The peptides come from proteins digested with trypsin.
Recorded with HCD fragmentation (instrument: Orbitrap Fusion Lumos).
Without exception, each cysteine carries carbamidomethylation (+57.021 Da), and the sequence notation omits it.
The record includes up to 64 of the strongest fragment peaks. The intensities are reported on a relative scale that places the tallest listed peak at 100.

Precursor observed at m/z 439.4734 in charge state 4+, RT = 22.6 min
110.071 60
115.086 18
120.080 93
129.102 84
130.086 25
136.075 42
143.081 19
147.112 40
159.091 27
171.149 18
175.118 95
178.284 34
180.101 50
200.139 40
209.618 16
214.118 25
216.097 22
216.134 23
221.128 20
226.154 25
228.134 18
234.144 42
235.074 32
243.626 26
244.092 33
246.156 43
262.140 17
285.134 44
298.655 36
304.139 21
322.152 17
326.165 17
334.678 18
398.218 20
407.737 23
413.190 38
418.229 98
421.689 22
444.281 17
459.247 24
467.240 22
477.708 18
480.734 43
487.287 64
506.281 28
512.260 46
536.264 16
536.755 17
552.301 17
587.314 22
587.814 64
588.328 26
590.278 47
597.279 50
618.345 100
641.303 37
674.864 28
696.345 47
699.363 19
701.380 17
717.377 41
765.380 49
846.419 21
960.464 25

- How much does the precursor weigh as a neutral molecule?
  That works out to 1753.864 Da: (m/z − 1.00728) × 4.

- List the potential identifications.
  SPHFQVVNEETPKDK - 0.99

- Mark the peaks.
  120.080 (F immonium), 129.102 (y1-H2O), 487.287 (y4), 110.071 (H immonium), 597.279 (b5), 696.345 (b6), 512.260 (int(HFQV)), 480.734 (y8 2+), 717.377 (y6), 147.112 (y1), 413.190 (int(HFQ)), 588.328 (y5), 960.464 (y8), 130.086 (y1-NH3), 846.419 (y7), 304.139 (b3-H2O), 699.363 (y6-H2O), 262.140 (y2), 322.152 (b3)

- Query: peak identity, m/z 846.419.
  The ion at m/z 846.419 is y7, corresponding to the last 7 residues (EETPKDK), charge 1+.